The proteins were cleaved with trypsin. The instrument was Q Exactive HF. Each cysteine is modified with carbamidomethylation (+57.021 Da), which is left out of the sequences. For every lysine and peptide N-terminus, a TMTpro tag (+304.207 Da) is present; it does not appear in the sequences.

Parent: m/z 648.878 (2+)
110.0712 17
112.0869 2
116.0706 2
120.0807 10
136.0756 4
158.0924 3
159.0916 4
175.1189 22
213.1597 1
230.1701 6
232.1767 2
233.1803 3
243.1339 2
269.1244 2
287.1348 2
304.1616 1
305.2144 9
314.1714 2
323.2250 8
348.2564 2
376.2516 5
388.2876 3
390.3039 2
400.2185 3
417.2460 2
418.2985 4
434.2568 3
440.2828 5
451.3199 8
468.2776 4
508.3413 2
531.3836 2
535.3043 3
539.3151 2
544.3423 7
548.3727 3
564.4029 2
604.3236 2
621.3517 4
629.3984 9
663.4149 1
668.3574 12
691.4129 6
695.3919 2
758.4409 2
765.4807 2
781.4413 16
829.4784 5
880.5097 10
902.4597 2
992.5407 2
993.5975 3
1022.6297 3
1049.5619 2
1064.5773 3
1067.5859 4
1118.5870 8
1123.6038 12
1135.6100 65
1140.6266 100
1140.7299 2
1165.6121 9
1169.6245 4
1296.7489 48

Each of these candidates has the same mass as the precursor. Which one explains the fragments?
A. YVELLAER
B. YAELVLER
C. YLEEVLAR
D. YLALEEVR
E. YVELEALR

Choice B (YAELVLER). Number of matched b and y ions: 5 for A, 12 for B, 3 for C, 4 for D and 3 for E.

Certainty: confident
Peak labels:
| m/z | ion |
|---|---|
| 112.0869 | imm(R-NH3) |
| 136.0756 | imm(Y) |
| 158.0924 | y1-NH3 |
| 175.1189 | y1 |
| 287.1348 | y2-NH3 |
| 304.1616 | y2 |
| 305.2144 | cleaved tag |
| 314.1714 | int. AEL |
| 400.2185 | y3-NH3 |
| 417.2460 | y3 |
| 440.2828 | a1 |
| 468.2776 | b1 |
| 539.3151 | b2 |
| 629.3984 | y5 |
| 668.3574 | b3 |
| 758.4409 | y6 |
| 781.4413 | b4 |
| 829.4784 | y7 |
| 880.5097 | b5 |
| 993.5975 | b6 |
| 1296.7489 | precursor |